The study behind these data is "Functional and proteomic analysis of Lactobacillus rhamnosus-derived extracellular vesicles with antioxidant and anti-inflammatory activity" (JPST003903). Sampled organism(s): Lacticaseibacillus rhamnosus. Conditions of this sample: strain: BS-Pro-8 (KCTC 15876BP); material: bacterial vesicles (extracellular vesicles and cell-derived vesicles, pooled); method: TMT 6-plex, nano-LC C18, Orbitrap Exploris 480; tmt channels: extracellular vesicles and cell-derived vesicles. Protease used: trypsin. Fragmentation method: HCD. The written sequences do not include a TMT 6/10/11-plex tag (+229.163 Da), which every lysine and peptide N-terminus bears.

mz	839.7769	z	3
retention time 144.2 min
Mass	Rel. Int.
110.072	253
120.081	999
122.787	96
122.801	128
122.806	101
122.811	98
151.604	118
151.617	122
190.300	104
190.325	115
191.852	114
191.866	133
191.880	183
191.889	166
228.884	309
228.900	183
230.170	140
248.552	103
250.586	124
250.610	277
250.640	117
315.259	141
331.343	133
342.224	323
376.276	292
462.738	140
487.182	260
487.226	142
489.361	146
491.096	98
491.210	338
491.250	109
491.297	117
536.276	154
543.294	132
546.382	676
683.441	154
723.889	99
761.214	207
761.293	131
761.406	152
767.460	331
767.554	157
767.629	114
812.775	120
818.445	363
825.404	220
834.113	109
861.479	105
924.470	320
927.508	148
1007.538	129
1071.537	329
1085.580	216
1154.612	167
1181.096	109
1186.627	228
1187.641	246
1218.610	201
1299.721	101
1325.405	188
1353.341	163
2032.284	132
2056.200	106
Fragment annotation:
mz,ion
376.28,y1
489.36,y2
546.38,y3
683.44,y4
342.22,y4^2+
927.51,y6
1085.58,y8
543.29,y8^2+
1186.63,y9
1299.72,y10
723.89,y11^2+
825.40,b5
924.47,b6
1071.54,b7
1218.61,b8
761.41,b5-CH4SO
1007.54,b7-CH4SO
1154.61,b8-CH4SO
315.26,a1
818.45,p-CH4SO^3+
110.07,imm H
120.08,imm F
230.17,tag ion
Sequence: LM[+15.9949]GYDVFFLTGTDEHGLK (99%)
Elemental formula: C110[13C]8H179N23[15N]2O33S | Mass error: +2.5 ppm | Cleavages seen: 11 of 17 | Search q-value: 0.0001 | Source protein: Methionine--tRNA ligase (metG, A0AAX0JYK6) | Taxon: Lacticaseibacillus rhamnosus | Precursor neutral mass: 2516.309 Da | Residues whose order the peaks leave open: L1-D5, G11-T12, D13-E14